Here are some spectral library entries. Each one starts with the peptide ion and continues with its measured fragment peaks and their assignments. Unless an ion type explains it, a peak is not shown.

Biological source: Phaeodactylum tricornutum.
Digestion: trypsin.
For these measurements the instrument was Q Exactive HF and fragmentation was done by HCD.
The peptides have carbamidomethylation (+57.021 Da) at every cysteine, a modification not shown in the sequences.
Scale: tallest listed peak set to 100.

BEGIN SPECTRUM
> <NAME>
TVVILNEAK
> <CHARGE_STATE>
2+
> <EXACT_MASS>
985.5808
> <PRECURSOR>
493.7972
Ion m/z      height       assignment
--------------------------------------
102.0555     12           immonium E
129.1022     60           y1-H2O+
130.0861     27           y1-NH3+
147.1127     38           y1+
173.1283     100          a2+
183.1127     11           b2-H2O+
201.1230     44           b2+
218.1497     13           y2+
440.2862     33           int(VILN)
461.2343     5            y4+
574.3212     18           y5+
687.4043     9            y6+
786.4707     13           y7+
END SPECTRUM
Match probability: 0.99

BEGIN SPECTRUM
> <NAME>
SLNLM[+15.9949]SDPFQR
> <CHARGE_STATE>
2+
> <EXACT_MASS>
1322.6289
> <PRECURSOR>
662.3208
Ion m/z      height       assignment
--------------------------------------
120.0808     18           immonium F
158.0925     4            y1-NH3+
173.1282     53           a2+
175.1190     35           y1+
183.1130     2            b2-H2O+
201.1236     24           b2+
286.1511     2            y2-NH3+
298.1384     2            b3-NH3+
303.1769     3            y2+
315.1659     15           b3+
428.2512     3            b4+
530.2689     9            y4-NH3+
547.2988     100          y4+
749.3549     13           y6+
896.3996     4            y7+
1059.5151    4            y9-CH4SO+
END SPECTRUM
Match probability: 0.99

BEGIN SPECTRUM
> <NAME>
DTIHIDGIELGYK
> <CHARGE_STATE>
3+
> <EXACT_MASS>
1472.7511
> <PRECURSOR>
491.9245
Ion m/z      height       assignment
--------------------------------------
102.0553     50           immonium E
110.0717     90           immonium H
129.1022     77           y1-H2O+
130.0864     65           y1-NH3+
136.0758     100          immonium Y
147.1125     87           y1+
189.0867     35           a2+
300.1576     9            int(GIE)
310.1757     31           y2+
367.1975     93           y3+
423.1991     11           int(HIDG)
439.2286     13           a4+
467.2256     52           b4+
480.2805     52           y4+
580.3106     9            b5+
591.3123     29           y5-H2O+
609.3204     34           y5+
752.3564     37           b7+
END SPECTRUM
Match probability: 0.99